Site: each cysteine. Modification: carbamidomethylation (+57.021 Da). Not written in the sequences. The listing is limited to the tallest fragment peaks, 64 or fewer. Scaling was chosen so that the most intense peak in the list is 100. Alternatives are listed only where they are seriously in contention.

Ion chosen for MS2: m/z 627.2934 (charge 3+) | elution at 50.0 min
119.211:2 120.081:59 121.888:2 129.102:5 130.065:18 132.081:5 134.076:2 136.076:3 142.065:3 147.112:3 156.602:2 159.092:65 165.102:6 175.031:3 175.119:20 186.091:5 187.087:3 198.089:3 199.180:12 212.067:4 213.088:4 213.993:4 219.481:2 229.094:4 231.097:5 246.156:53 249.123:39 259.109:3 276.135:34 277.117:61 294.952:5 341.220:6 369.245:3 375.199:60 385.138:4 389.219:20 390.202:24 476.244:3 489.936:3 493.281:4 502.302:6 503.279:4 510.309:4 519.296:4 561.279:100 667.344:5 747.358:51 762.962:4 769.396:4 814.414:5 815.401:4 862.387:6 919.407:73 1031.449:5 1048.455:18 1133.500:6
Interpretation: FQIIN(+0.98)NTEGDWWEAR [55%] or FQIINN(+0.98)TEGDWWEAR [35%] or FQ(+0.98)IINNTEGDWWEAR [5%]
The peaks do not settle the modification site.
From protein: Tyrosine-protein kinase Yes (YES1, P07947)
Measured neutral mass: 1878.858 Da
Fragment ions (first sequence):
m/z 120.081: imm(F)
m/z 159.092: imm(W)
m/z 175.119: y(1)
m/z 213.088: int TE-H2O
m/z 231.097: int TE
m/z 246.156: y(2)
m/z 259.109: b(2)-NH3
m/z 276.135: b(2)
m/z 375.199: y(3)
m/z 389.219: b(3)
m/z 502.302: b(4)
m/z 561.279: y(4)
m/z 747.358: y(5)
m/z 814.414: b(7)-H2O
m/z 815.401: b(7)-NH3
m/z 862.387: y(6)
m/z 919.407: y(7)
m/z 1048.455: y(8)

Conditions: The biological material was derived from Homo sapiens. Protein cleavage by trypsin. These are HCD spectra.